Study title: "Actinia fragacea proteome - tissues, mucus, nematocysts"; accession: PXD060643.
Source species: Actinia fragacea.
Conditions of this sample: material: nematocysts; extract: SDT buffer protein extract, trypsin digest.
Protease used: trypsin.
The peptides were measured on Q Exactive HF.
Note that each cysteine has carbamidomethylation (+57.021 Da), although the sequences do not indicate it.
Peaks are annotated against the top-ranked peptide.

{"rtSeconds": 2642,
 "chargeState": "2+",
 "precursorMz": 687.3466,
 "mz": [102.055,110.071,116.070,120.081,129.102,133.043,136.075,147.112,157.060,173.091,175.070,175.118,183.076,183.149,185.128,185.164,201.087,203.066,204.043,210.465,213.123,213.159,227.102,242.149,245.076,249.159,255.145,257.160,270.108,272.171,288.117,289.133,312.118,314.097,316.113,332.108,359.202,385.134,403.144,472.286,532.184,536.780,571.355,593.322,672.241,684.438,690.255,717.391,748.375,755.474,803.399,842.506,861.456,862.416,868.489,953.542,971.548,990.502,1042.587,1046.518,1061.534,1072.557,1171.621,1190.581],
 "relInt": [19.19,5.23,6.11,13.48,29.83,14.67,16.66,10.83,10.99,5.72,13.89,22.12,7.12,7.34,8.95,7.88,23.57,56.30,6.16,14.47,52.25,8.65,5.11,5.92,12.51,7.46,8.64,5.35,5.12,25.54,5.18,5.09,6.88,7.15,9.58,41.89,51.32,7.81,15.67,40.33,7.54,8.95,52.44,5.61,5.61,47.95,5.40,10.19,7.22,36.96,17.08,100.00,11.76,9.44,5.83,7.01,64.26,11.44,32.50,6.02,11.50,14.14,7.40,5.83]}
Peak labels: y1+ (175.118); y2+ (272.171); y3+ (359.202); y4+ (472.286); y5+ (571.355); y6+ (684.438); y7+ (755.474); y8+ (842.506); y9+ (971.548); y10+ (1042.587); y11+ (1171.621); b2+ (203.066); b3+ (332.108); b4+ (403.144); b5+ (532.184); b7+ (690.255); y2-NH3+ (255.145); y9-H2O+ (953.542); b3-H2O+ (314.097); b4-H2O+ (385.134); b7-H2O+ (672.241); a2+ (175.070); internal EA-CO (173.091); internal EA-H2O (183.076); internal AL (185.128); internal LV-CO (185.164); internal EA (201.087); internal LV (213.159); internal DE (245.076); internal AES-H2O (270.108); internal AES (288.117); internal DEA (316.113); imm. E (102.055)
Proposed peptide: SDEAESALVLSPR
ID confidence: 0.99
PTMs: none; Monoisotopic mass: 1372.6834 Da; Cleavages seen: 11 of 12; Observed mass: 1372.679 Da; Stretches of unproven order: S1-D2